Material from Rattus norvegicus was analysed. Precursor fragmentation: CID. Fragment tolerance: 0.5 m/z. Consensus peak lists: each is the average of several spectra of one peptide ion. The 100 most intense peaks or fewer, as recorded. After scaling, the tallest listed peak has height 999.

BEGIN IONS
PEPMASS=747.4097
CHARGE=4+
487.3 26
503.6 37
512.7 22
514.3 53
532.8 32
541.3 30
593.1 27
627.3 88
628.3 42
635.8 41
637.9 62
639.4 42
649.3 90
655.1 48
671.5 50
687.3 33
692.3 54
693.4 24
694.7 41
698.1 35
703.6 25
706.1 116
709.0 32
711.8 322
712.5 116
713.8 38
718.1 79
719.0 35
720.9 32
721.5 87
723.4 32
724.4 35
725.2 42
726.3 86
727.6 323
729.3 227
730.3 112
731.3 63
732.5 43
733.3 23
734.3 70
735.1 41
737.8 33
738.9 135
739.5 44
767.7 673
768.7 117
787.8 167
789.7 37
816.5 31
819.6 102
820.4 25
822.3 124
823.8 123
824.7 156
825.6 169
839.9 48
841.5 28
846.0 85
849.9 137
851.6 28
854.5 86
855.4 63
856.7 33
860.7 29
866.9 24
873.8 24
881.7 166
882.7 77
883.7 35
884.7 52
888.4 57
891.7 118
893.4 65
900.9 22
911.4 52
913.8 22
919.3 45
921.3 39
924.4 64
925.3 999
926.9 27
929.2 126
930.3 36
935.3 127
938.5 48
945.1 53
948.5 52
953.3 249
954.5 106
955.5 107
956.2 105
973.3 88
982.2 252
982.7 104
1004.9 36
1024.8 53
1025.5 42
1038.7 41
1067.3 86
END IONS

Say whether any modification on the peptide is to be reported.
No modifications to list.

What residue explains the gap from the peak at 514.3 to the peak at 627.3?
A residue mass of 113.1, that of leucine or isoleucine (L/I), matches the observed gap of 113.0.

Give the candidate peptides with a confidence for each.
AITDIINIGIGGSDLGPLMVTEALKPYSK (prob. 99%)

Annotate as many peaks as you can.
y(17)++ = 925.3, y(14)++ = 767.7, b(15)++ = 727.6, y(21)+++ = 711.8, y(19)++ = 982.2, y(16)++ = 881.7, y(13)++ = 738.9, b(6) = 627.3, b(8) = 854.5, y(21)++ = 1067.3, b(5) = 514.3, b(6) 13C = 628.3

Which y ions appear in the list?
y13, y14, y16, y17, y19 and y21.

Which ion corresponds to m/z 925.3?
The peak at m/z 925.3 comes from y(17)++, that is, the last 17 residues (SDLGPLMVTEALKPYSK), charge 2+.

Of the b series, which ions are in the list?
b5, b6, b8 and b15.